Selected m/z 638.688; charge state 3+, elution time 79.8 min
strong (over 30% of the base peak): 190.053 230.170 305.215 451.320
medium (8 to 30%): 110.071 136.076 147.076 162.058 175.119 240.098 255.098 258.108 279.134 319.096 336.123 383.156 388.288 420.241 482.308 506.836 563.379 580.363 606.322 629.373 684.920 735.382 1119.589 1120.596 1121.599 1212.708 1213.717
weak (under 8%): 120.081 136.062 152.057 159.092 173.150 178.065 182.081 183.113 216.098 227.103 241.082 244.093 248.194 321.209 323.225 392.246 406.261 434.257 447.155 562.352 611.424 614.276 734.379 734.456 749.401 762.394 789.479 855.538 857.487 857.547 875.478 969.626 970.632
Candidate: [Acetyl]-M[Oxidation]EQVNELK[TMTpro]EK[TMTpro]
How sure: 99%
Runners-up: none
Mods: acetylation on the N-terminus, oxidation on M1, a TMTpro tag on K8 and a TMTpro tag on K10 | Calculated monoisotopic mass: 1913.0425 Da | Intensity explained: 39% | Source protein: Stress-induced-phosphoprotein 1 (STIP1, P31948) | Neutral mass: 1913.042 Da | Order taken from the database: N5-E6
Peaks accounted for: y1 at 451.320, y2 at 580.363, y3^2+ at 506.836, y4^2+ at 563.379, y6^2+ at 684.920, y7^2+ at 734.456, b1 at 190.053, b2 at 319.096, b3 at 447.155, y2-18 at 562.352, y8-18^2+ at 789.479, b2-64 at 255.098, b3-64 at 383.156, a1 at 162.058, cleaved tag at 305.215

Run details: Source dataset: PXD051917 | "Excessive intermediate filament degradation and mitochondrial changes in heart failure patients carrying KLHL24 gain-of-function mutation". Species sampled: Homo sapiens. Digestion enzyme: trypsin. Acquisition: HCD on Orbitrap Exploris 480.